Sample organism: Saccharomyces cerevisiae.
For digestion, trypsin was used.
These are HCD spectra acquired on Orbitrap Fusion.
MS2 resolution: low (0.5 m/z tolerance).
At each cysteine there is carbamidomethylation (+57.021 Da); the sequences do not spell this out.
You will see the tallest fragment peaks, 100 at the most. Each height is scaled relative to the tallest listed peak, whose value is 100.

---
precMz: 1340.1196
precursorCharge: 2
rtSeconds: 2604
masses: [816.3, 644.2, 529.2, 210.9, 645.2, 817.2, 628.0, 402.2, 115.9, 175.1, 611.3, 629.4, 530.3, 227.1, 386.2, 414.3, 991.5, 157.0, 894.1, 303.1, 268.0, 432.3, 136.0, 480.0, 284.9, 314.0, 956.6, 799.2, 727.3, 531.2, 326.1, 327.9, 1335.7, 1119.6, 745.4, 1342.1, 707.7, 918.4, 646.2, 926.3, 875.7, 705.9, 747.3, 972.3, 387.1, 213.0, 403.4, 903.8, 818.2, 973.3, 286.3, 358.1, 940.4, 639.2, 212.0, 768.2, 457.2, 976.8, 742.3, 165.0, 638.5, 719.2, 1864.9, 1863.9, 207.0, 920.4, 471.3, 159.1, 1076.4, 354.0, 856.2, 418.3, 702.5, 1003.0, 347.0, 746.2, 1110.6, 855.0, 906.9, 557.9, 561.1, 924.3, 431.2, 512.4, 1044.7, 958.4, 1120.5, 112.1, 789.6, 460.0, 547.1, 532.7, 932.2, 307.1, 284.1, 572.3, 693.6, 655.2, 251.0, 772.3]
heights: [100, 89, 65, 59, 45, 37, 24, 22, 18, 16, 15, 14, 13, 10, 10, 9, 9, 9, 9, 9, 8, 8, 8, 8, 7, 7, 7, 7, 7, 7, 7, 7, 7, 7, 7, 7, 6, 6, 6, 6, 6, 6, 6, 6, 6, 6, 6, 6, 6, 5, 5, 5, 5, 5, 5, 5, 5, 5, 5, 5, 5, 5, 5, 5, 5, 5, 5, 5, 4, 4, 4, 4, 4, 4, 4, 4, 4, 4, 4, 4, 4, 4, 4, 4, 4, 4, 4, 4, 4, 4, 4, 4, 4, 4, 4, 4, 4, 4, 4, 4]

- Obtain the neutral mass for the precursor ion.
  2678.225 Da, the result of (m/z minus 1.00728) times 2.

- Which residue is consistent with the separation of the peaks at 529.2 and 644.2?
  Between the peaks lies a gap of 115.0, matching aspartate (D), for which the residue mass is 115.0.

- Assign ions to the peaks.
  immonium Y (136.0), y1-H2O (157.0), immonium W (159.1), y1 (175.1), b2-NH3 (268.0), y2 (303.1), a3 (386.2), y3 (402.2), y3 isotope (403.4), b3 (414.3), b4 (529.2), b4 isotope (530.3), y4 (531.2), y5-NH3 (611.3), b5 (644.2), b5 isotope (645.2), y6 (727.3), b7-NH3 (799.2), b7 (816.3), b7 isotope (817.2), b8-NH3 (856.2), b9 (972.3), y8 (991.5), y9 (1119.6), y9 isotope (1120.5), y11 (1335.7), y16 (1863.9), y16 isotope (1864.9)

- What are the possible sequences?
  1. RKEDDGDGVAWDSEQYTVPEVQR, firm, 99%